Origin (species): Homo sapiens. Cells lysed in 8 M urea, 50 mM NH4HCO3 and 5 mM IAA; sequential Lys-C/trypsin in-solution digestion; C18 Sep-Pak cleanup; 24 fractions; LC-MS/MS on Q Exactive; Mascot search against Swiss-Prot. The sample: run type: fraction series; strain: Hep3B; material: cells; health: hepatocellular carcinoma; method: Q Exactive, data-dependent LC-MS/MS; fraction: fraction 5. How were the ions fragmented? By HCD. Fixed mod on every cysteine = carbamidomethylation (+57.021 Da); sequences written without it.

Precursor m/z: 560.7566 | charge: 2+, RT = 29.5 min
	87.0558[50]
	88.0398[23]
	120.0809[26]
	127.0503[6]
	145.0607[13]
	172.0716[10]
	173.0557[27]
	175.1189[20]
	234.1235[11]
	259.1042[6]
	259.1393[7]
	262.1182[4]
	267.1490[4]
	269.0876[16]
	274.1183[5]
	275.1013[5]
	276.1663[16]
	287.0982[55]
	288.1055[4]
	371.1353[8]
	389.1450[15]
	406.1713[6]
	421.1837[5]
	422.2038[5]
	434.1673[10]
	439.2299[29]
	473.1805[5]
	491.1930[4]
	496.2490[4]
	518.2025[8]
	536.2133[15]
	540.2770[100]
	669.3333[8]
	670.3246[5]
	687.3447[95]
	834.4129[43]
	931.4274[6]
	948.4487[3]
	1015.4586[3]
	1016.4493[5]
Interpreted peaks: 175.1189 -> y1+ | 276.1663 -> y2+ | 439.2299 -> y3+ | 540.2770 -> y4+ | 687.3447 -> y5+ | 834.4129 -> y6+ | 948.4487 -> y7+ | 173.0557 -> b2+ | 287.0982 -> b3+ | 434.1673 -> b4+ | 259.1393 -> y2-NH3+ | 422.2038 -> y3-NH3+ | 669.3333 -> y5-H2O+ | 670.3246 -> y5-NH3+ | 931.4274 -> y7-NH3+ | 269.0876 -> b3-H2O+ | 88.0398 -> a1+ | 145.0607 -> a2+ | 259.1042 -> a3+ | 406.1713 -> a4+ | 172.0716 -> internal GN | 234.1235 -> internal NF-CO | 262.1182 -> internal NF | 87.0558 -> N immonium | 120.0809 -> F immonium
Proposed sequence: DGNFFTYTR (99%)
Modified residues: none
Calculated monoisotopic mass: 1119.4985 Da
Share of listed intensity explained: 86%
Source protein: Aldehyde dehydrogenase 1A1 (ALDH1A1, P00352)
Position in protein: 148-156
Organism: Homo sapiens
Neutral mass: 1119.499 Da
Order taken from the database: D1-G2